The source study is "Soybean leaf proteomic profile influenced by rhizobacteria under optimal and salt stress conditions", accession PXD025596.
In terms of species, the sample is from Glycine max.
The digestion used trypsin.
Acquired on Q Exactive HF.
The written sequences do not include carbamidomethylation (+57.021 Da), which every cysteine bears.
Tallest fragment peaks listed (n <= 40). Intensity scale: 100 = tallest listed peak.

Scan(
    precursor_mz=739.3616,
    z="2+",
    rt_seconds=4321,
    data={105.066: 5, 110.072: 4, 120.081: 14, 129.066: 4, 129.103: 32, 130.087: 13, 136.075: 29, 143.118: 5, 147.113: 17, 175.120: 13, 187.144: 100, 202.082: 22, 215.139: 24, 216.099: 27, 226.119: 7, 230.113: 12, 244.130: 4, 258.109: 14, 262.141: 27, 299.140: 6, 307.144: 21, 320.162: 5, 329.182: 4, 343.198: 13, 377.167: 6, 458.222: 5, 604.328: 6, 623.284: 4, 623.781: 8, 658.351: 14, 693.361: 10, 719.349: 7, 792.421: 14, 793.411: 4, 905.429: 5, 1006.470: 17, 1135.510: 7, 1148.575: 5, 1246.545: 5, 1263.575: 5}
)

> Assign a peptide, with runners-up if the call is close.
TLQETWDKVDDK
Probability correct: 99%
Next best: none

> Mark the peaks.
147.113 -> y1+ +K, 262.141 -> y2+ +D, 377.167 -> y3+ +D, 604.328 -> y5+ +KV, 719.349 -> y6+ +D, 905.429 -> y7+ +W, 1006.470 -> y8+ +T, 1135.510 -> y9+ +E, 1263.575 -> y10+ +Q, 215.139 -> b2+ +TL, 343.198 -> b3+ +Q, 129.103 -> y1-H2O+, 130.087 -> y1-NH3+, 244.130 -> y2-H2O+, 458.222 -> y4-H2O+, 1246.545 -> y10-NH3+, 623.284 -> y10-H2O++, 623.781 -> y10-NH3++, 187.144 -> a2+, 230.113 -> int QE-CO, 258.109 -> int QE

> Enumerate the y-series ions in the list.
y1, y2, y3, y5, y6, y7, y8, y9 and y10.

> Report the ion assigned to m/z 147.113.
The signal at m/z 147.113 corresponds to y1+, namely the last residue (K), charge 1+.

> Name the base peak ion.
m/z 187.144 is assigned as a2+, that is, the first 2 residues (TL), charge 1+, minus CO.

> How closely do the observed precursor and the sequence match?
Expected m/z 739.3621; deviation -0.7 ppm.